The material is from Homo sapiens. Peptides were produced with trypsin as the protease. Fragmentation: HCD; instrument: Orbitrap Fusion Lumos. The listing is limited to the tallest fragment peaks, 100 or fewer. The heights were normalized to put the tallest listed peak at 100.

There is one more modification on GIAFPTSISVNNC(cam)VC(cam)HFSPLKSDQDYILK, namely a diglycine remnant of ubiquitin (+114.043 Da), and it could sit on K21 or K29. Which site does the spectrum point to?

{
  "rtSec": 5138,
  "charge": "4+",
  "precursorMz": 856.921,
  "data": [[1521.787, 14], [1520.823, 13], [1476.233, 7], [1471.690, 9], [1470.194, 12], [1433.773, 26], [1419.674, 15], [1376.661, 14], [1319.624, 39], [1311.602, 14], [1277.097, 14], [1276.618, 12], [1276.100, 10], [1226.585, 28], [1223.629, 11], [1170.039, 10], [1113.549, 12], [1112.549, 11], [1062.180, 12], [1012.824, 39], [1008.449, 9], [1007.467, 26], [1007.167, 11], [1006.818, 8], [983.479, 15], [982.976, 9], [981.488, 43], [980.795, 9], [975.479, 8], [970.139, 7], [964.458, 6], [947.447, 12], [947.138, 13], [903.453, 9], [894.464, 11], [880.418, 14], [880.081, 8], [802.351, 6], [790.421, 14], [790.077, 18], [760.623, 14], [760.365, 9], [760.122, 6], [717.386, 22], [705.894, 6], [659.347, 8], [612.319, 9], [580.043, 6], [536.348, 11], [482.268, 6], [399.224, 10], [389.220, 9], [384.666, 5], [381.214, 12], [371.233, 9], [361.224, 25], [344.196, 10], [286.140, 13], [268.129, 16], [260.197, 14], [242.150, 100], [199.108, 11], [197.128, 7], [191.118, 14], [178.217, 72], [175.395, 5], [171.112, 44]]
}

The site is K21, that is, GIAFPTSISVNNC(cam)VC(cam)HFSPLK(gg)SDQDYILK. Judged by y2 at 260.197, y4 at 536.348 and y8 at 981.488, the fit is to K21 and not to K29.

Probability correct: 0.99
Labelled peaks:
260.197 y2
536.348 y4
894.464 y7
981.488 y8
1223.629 y9
612.319 y9^2
1433.773 y11
717.386 y11^2
1520.823 y12
982.976 y15^2
1112.549 y17^2
1226.585 y19^2
1276.100 y20^2
1319.624 y21^2
880.081 y21^3
1419.674 y23^2
1470.194 y24^2
1012.824 y25^3
171.112 b2
242.150 b3
389.220 b4
381.214 y6-H2O^2
964.458 y8-NH3
361.224 a4
199.108 PT internal
268.129 PTS-H2O internal
286.140 PTS internal
399.224 PTSI internal
880.418 y21^3+i
983.479 y15^2+i